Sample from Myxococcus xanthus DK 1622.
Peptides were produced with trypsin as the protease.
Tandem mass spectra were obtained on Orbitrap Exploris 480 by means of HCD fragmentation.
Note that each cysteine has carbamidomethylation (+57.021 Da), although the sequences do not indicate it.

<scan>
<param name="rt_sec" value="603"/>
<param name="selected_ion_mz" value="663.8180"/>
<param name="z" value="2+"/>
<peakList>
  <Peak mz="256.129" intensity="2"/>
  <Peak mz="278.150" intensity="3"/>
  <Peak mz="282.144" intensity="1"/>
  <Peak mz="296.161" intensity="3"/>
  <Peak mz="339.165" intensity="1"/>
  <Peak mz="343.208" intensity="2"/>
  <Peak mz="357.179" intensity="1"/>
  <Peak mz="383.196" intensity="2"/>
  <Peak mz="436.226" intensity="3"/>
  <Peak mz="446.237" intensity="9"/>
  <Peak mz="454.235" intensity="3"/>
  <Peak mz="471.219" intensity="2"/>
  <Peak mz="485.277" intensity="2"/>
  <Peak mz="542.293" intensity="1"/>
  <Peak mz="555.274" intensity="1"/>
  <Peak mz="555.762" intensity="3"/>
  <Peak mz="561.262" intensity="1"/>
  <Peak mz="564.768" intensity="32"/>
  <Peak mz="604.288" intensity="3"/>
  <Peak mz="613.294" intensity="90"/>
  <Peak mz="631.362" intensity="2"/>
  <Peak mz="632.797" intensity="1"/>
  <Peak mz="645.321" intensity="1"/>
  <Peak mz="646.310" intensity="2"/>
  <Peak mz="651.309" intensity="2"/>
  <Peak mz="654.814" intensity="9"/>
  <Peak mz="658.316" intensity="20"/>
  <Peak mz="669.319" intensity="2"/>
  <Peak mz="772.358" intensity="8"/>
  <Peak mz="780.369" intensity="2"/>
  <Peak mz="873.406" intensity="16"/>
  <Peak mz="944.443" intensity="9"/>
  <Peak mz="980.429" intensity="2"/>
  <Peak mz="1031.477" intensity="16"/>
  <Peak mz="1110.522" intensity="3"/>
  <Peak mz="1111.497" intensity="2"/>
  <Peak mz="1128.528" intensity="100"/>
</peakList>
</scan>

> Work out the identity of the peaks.
446.237: y4
561.262: y5
658.316: y6
772.358: y7
873.406: y8
944.443: y9
1031.477: y10
1128.528: y11
564.768: y11++
613.294: y12++
296.161: b3
383.196: b4
555.274: b6
669.319: b7
1110.522: y11-H2O
1111.497: y11-NH3
555.762: y11-H2O++
604.288: y12-H2O++
278.150: b3-H2O
651.309: b7-H2O
654.814: precursor-H2O++
256.129: int(PSA)
282.144: int(PPS)
357.179: int(PSAT)
471.219: int(PSATN)

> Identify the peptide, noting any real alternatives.
TPPSATNPDAEAR 99%

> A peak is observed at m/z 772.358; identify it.
Ion: y7. m/z: 772.358. Corresponds to the last 7 residues (NPDAEAR), charge 1+.

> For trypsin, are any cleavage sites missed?
None present.

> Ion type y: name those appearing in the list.
y4, y5, y6, y7, y8, y9, y10, y11 and y12.

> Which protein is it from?
Polyketide synthase type I (MXAN_3619, Q1D6B7), residues 1312 to 1324.